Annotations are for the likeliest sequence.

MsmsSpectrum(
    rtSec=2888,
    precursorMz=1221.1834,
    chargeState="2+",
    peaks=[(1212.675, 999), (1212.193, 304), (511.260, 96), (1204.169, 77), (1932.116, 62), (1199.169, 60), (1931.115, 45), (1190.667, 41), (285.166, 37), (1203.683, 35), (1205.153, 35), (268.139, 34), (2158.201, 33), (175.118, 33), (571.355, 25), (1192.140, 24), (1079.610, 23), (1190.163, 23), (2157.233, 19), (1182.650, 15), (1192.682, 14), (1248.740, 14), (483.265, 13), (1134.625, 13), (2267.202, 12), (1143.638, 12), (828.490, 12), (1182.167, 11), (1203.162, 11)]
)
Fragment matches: 175.118 [y1] | 571.355 [y5] | 828.490 [y8] | 1248.740 [y12] | 1931.115 [y19] | 285.166 [b2] | 511.260 [b4] | 268.139 [b2-NH3] | 483.265 [a4] | 1212.675 [p-NH3++] | 1932.116 [y19 isotope]
Candidate sequences: {"QRPEPQVTGTVGLHLGVTPSVIR": 0.90}
PTMs: none
Theoretical neutral mass: 2440.3550 Da
Precursor mass error: -1.1 ppm
Matched intensity: 64%
Observed mass: 2440.352 Da
Order not shown by the fragments: Q1-R2, P3-E4, P5-V11, G12-L15, G16-T18, P19-I22

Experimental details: Sample source (organism): Homo sapiens. The peptides come from proteins digested with trypsin. Fragmentation | HCD.